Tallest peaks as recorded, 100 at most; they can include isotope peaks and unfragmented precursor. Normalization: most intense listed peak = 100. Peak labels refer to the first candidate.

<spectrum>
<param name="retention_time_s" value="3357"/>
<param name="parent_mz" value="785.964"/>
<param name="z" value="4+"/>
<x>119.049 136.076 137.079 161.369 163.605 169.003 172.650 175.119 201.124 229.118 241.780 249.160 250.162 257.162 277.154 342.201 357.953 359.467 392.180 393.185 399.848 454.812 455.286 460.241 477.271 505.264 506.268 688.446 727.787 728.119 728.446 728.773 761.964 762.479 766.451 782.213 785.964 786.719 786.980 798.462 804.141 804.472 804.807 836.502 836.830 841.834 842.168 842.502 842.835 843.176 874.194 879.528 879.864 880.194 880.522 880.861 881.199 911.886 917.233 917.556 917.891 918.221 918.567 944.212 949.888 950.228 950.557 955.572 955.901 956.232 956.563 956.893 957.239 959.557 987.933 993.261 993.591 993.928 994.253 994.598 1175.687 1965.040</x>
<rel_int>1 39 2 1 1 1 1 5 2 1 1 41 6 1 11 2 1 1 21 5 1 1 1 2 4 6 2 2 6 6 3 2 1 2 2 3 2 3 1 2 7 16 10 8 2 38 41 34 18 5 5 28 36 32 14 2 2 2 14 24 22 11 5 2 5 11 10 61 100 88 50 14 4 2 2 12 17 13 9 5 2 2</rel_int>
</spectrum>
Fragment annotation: Imm-Y (136.076), Imm-Y isotope (137.079), y1 (175.119), internal LD-CO (201.124), internal LD (229.118), a2 (249.160), a2 isotope (250.162), internal QK (257.162), b2 (277.154), internal LDL (342.201), b3 (392.180), b3 isotope (393.185), internal LDLI (455.286), a4 (477.271), b4 (505.264), b4 isotope (506.268), y11++ (688.446), y17+++ (727.787), y17+++ isotope (728.119), parent++++ (785.964), y19+++ (804.141), y19+++ isotope (804.472), y19+++ 2nd isotope (804.807), y20+++ (841.834), y20+++ isotope (842.168), y20+++ 2nd isotope (842.502), y20+++ 3rd isotope (842.835), y21+++ (879.528), y21+++ isotope (879.864), y21+++ 2nd isotope (880.194), y21+++ 3rd isotope (880.522), y23+++ (955.572), y23+++ isotope (955.901), y23+++ 2nd isotope (956.232), y23+++ 3rd isotope (956.563), y24+++ (993.261), y24+++ isotope (993.591), y24+++ 2nd isotope (993.928)
Hits:
1. YLDLILNDFVRQKFIIRSKIITYIR (prob. 90%)
Mods: none | Chemical formula: C149H242N38O36 | Monoisotopic mass: 3139.8274 Da | Protein match: Lysine--tRNA ligase (KARS1, Q15046) | Species: Homo sapiens | Measured neutral mass: 3139.827 Da

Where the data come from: Sample from Homo sapiens. Protease used: trypsin. Ion dissociation was performed by HCD.